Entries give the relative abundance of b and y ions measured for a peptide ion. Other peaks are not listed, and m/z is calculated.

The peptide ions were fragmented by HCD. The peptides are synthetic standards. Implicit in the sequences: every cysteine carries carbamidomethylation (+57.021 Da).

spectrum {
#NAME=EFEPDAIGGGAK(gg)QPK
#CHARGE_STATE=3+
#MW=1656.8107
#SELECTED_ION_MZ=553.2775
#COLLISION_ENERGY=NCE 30
        No. mass/charge  height [%]  assignment
===============================================
          1     147.113           4          y1
          2     244.166           3          y2
          3     277.118          22          b2
          4     343.203           7        y5^2
          5     371.714          20        y6^2
          6     400.225          21        y7^2
          7     406.161           6          b3
          8     428.735          21        y8^2
          9     485.277           8        y9^2
         10     520.796           5       y10^2
         11     578.309           4       y11^2
         12     614.362          12          y4
         13     618.241           2          b5
         14     626.836         100       y12^2
         15     685.399           7          y5
         16     689.278          21          b6
         17     691.357           4       y13^2
         18     742.421          16          y6
         19     799.442          24          y7
         20     856.464          81          y8
         21     969.548          10          y9
         22    1040.585           5         y10
         23    1155.612           3         y11
}

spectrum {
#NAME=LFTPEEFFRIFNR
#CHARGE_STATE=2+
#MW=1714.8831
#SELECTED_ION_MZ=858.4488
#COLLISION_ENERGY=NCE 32
        No. mass/charge  height [%]  assignment
===============================================
          1     175.119          78          y1
          2     261.160         100          b2
          3     289.162           7          y2
          4     362.207          28          b3
          5     426.746           4        y6^2
          6     436.230          19          y3
          7     500.280          34        y7^2
          8     549.314          21          y4
          9     564.801          47        y8^2
         10     677.849          93       y10^2
         11     705.415           3          y5
         12     714.372           3       b11^2
         13     728.373          41       y11^2
         14     801.907          24       y12^2
         15     999.552           8          y7
         16    1167.583           9          b9
         17    1354.690          20         y10
         18    1427.736           6         b11
         19    1455.738           5         y11
         20    1541.779          30         b12
}

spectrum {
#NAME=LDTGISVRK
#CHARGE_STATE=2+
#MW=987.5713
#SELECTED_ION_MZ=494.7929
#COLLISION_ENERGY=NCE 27
        No. mass/charge  height [%]  assignment
===============================================
          1     147.113           3          y1
          2     229.118          32          b2
          3     301.703           2        y5^2
          4     303.214           4          y2
          5     330.166           7          b3
          6     330.214           5        y6^2
          7     380.737         100        y7^2
          8     387.187           9          b4
          9     402.282           5          y3
         10     421.740           2        b8^2
         11     438.251          30        y8^2
         12     489.314          51          y4
         13     500.271           5          b5
         14     602.398          14          y5
         15     659.420          37          y6
         16     760.468          51          y7
         17     842.473           4          b8
         18     875.495          25          y8
}

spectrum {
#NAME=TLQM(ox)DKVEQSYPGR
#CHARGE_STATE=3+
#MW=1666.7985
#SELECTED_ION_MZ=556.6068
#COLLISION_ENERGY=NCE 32
        No. mass/charge  height [%]  assignment
===============================================
          1     165.100           6        y3^2
          2     175.119          10          y1
          3     215.139          32          b2
          4     232.140           6          y2
          5     329.193          91          y3
          6     343.198           8          b3
          7     490.233           7          b4
          8     492.257          30          y4
          9     532.280           8        y9^2
         10     545.266           2        b9^2
         11     579.289          64          y5
         12     589.794          14       y10^2
         13     605.260           4          b5
         14     663.311          44       y11^2
         15     707.347          41          y6
         16     718.840         100       b12^2
         17     727.341          34       y12^2
         18     733.355           4          b6
         19     747.351           6       b13^2
         20     783.883           4       y13^2
         21     832.423           5          b7
         22     836.390          42          y7
         23     935.458          26          y8
         24     961.466           4          b8
         25    1063.553           5          y9
         26    1178.580           8         y10
}

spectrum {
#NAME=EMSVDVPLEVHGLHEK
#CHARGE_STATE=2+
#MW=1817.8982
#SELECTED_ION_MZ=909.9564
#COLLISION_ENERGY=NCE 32
        No. mass/charge  height [%]  assignment
===============================================
          1     261.090           8          b2
          2     276.155           2          y2
          3     348.122           8          b3
          4     413.214           6          y3
          5     447.191           2          b4
          6     526.298           2          y4
          7     562.218          11          b5
          8     579.817          17       y10^2
          9     583.320          15          y5
         10     629.351           4       y11^2
         11     661.286           2          b6
         12     720.379          19          y6
         13     736.399           1       y13^2
         14     779.915           2       y14^2
         15     819.447          10          y7
         16     948.490           6          y8
         17    1061.574           5          y9
         18    1158.627         100         y10
         19    1257.695          10         y11
         20    1372.722          15         y12
         21    1471.790           3         y13
         22    1558.822           4         y14
}

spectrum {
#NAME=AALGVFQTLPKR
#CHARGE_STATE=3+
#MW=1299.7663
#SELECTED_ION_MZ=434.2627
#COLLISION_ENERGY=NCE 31
        No. mass/charge  height [%]  assignment
===============================================
          1     143.081          42          b2
          2     175.119          19          y1
          3     200.637           3        y3^2
          4     256.166           6          b3
          5     303.214           3          y2
          6     307.703           1        y5^2
          7     313.187           4          b4
          8     371.732          14        y6^2
          9     400.267          77          y3
         10     412.255           2          b5
         11     445.266          97        y7^2
         12     494.801          22        y8^2
         13     513.351          35          y4
         14     523.311         100        y9^2
         15     579.853          32       y10^2
         16     614.398         100          y5
         17     742.457          62          y6
         18     889.525          54          y7
         19     988.594           2          y8
         20    1045.615           8          y9
}

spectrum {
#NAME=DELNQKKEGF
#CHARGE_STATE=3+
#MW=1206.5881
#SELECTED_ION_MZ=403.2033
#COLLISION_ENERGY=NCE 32
        No. mass/charge  height [%]  assignment
===============================================
          1     166.086          78          y1
          2     223.108          31          y2
          3     245.077          30          b2
          4     368.703           9        y6^2
          5     425.725         100        y7^2
          6     480.245          65          y4
          7     482.267          66        y8^2
          8     546.788           5        y9^2
          9     608.340          72          y5
         10     736.399          17          y6
         11     850.442          20          y7
}

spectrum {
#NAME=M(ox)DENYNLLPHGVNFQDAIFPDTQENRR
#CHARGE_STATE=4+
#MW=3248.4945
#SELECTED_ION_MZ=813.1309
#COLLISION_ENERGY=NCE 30
        No. mass/charge  height [%]  assignment
===============================================
          1     175.119           9          y1
          2     223.135           7        y3^2
          3     263.070          39          b2
          4     392.112          20          b3
          5     402.210          32        y6^2
          6     506.155          10          b4
          7     508.249          14        y8^2
          8     581.784           9        y9^2
          9     638.326           7       y10^2
         10     669.218          10          b5
         11     673.844          35       y11^2
         12     702.364           3          y5
         13     715.347          29       y18^3
         14     731.358          19       y12^2
         15     747.698          55       y19^3
         16     783.261           3          b6
         17     785.393          17       y20^3
         18     795.387          19       y13^2
         19     803.412          12          y6
         20     861.102          10       y22^3
         21     868.921          14       y14^2
         22     915.456          10       y23^3
         23     918.439           3          y7
         24     925.943          19       y15^2
         25     953.470           7       y24^3
         26     975.477          12       y16^2
         27     996.485           9       y25^3
         28    1003.988          43       y17^2
         29    1015.492           6          y8
         30    1072.517          16       y18^2
         31    1121.043         100       y19^2
         32    1177.585           7       y20^2
         33    1346.681           6         y11
}

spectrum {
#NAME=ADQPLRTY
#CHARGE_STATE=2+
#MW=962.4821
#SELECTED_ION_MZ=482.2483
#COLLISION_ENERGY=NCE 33
        No. mass/charge  height [%]  assignment
===============================================
          1     182.081          26          y1
          2     187.071          15          b2
          3     283.129           7          y2
          4     315.130           5          b3
          5     325.187           6        y5^2
          6     439.230          13          y3
          7     552.314           8          y4
          8     649.367         100          y5
          9     777.425           7          y6
         10     892.452           2          y7
}

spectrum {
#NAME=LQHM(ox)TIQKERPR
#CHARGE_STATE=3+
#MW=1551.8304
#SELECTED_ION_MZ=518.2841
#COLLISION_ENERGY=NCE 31
        No. mass/charge  height [%]  assignment
===============================================
          1     175.119           2          y1
          2     242.150          21          b2
          3     272.172           2          y2
          4     379.209           9          b3
          5     407.238           3        y6^2
          6     428.273           3          y3
          7     463.780           3        y7^2
          8     514.304          17        y8^2
          9     587.822          31        y9^2
         10     656.351         100       y10^2
         11     720.380           7       y11^2
}

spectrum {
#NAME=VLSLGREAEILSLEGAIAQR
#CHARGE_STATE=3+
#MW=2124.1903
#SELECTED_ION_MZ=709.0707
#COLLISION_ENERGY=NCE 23
        No. mass/charge  height [%]  assignment
===============================================
          1     175.119           7          y1
          2     213.160           6          b2
          3     300.192           1          b3
          4     303.178          15          y2
          5     374.215          33          y3
          6     429.246           5        y8^2
          7     472.762           7        y9^2
          8     478.264           9        b9^2
          9     487.299          26          y4
         10     529.304           7       y10^2
         11     534.806          27       b10^2
         12     558.336          14          y5
         13     591.348          19       b11^2
         14     615.357         100          y6
         15     634.864          25       b12^2
         16     691.406           7       b13^2
         17     744.400          74          y7
         18     755.441           2          b7
         19     755.927          20       b14^2
         20     784.438          18       b15^2
         21     819.957          20       b16^2
         22     826.478           4          b8
         23     856.968           2       y16^2
         24     857.484          21          y8
         25     876.499           6       b17^2
         26     912.017           5       b18^2
         27     944.516          42          y9
         28     955.521          19          b9
         29     957.026          13       y18^2
         30    1013.568           1       y19^2
         31    1057.600           7         y10
         32    1068.605          33         b10
         33    1181.689          19         b11
         34    1268.721           7         b12
         35    1381.805           2         b13
}

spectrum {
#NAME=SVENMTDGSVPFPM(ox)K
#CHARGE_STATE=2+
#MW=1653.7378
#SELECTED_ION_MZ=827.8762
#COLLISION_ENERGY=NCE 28
        No. mass/charge  height [%]  assignment
===============================================
          1     147.113           5          y1
          2     187.108          23          b2
          3     294.148           5          y2
          4     316.150           9          b3
          5     391.201          92          y3
          6     430.193          12          b4
          7     538.269           6          y4
          8     561.234          14          b5
          9     635.322         100          y5
         10     662.281           4          b6
         11     734.391          10          y6
         12     734.826           3       y13^2
         13     777.308           1          b7
         14     821.423           4          y7
         15     834.330           3          b8
         16     878.444          20          y8
         17     921.362           4          b9
         18     993.471          22          y9
         19    1020.430           4         b10
         20    1094.519          44         y10
         21    1225.559          10         y11
         22    1264.551           1         b12
         23    1339.602          10         y12
         24    1468.645           5         y13
}